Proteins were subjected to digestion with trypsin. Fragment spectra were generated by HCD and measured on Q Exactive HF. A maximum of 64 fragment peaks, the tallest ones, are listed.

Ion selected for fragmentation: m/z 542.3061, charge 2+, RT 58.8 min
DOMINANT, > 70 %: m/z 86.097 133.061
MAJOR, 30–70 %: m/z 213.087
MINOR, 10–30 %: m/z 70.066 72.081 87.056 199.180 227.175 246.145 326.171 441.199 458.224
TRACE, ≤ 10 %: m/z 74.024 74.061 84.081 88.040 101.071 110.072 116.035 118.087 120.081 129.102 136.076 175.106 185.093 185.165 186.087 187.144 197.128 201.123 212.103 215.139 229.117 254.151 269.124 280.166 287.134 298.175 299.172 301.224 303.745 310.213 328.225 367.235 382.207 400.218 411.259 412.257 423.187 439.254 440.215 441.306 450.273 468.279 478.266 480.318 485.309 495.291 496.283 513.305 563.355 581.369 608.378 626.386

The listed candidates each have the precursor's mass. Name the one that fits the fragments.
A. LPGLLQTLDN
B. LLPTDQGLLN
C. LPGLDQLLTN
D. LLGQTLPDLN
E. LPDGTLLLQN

D, that is, LLGQTLPDLN. Matched b and y ion counts: 1 for A, 3 for B, 2 for C, 7 for D and 2 for E.

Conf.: 0.99
Fragment ions: Imm-P (70.066) | Imm-T (74.061) | Imm-L/I (86.097) | Imm-N (87.056) | Imm-D (88.040) | Imm-Q (101.071) | y1-NH3 (116.035) | y1 (133.061) | internal PD-CO (185.093) | internal GQ (186.087) | internal TL-CO (187.144) | internal TL-H2O (197.128) | a2 (199.180) | internal PD (213.087) | internal TL (215.139) | b2 (227.175) | y2-NH3 (229.117) | y2 (246.145) | internal GQT-H2O (269.124) | internal GQT (287.134) | internal LGQ (299.172) | internal LPD (326.171) | internal LGQT (400.218) | b4 (412.257) | internal LPDL (439.254) | y4-H2O (440.215) | y4-NH3 (441.199) | y4 (458.224) | a5 (485.309) | b5-H2O (495.291) | b5 (513.305) | b6-H2O (608.378) | b6 (626.386)